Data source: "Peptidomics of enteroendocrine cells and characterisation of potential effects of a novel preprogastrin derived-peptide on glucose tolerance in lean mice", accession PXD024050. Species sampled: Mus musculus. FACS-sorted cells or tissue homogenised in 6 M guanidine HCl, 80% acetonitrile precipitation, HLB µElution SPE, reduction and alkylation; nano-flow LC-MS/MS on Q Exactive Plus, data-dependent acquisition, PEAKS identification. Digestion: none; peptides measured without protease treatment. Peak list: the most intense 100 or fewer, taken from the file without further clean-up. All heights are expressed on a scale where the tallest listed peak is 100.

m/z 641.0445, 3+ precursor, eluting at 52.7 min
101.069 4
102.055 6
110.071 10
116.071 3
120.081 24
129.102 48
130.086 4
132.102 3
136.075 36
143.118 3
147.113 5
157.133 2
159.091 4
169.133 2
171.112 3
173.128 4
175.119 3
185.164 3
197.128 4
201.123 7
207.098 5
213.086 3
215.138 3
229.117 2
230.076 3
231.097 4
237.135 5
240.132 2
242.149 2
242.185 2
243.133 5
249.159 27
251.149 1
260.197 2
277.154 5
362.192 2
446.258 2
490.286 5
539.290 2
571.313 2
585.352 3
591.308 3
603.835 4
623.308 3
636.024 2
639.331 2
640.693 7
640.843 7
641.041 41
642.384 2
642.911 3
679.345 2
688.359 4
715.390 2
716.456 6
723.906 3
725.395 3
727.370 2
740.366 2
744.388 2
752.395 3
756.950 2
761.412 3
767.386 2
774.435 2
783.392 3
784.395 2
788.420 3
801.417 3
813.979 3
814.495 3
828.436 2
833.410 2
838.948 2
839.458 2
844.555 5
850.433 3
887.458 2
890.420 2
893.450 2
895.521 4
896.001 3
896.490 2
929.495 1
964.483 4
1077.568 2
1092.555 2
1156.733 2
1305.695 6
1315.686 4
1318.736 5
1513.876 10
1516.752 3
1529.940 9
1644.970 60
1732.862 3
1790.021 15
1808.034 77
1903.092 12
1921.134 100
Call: LYDNMKKALKLLKTEL (confident, 99%)
Calculated monoisotopic mass: 1920.1118 Da | Mass error: -0.1 ppm | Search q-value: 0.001 | Protein's organism: Mus musculus
Fragment assignments: immonium E (102.06); y1 (132.10); immonium Y (136.08); internal TE-H2O (213.09); internal DN (230.08); internal TE (231.10); y4-NH3++ (237.14); internal LK (242.19); y2-H2O (243.13); a2 (249.16); b2 (277.15); y3 (362.19); y4 (490.29); b9++ (539.29); p+++ (641.04); y6 (716.46); y14-H2O++ (813.98); y7 (844.56); b7 (893.45); b15++ (895.52); y15-NH3++ (896.00); b8 (964.48); b9 (1077.57); y13 (1529.94); y14 (1644.97); b15 (1790.02); y15 (1808.03)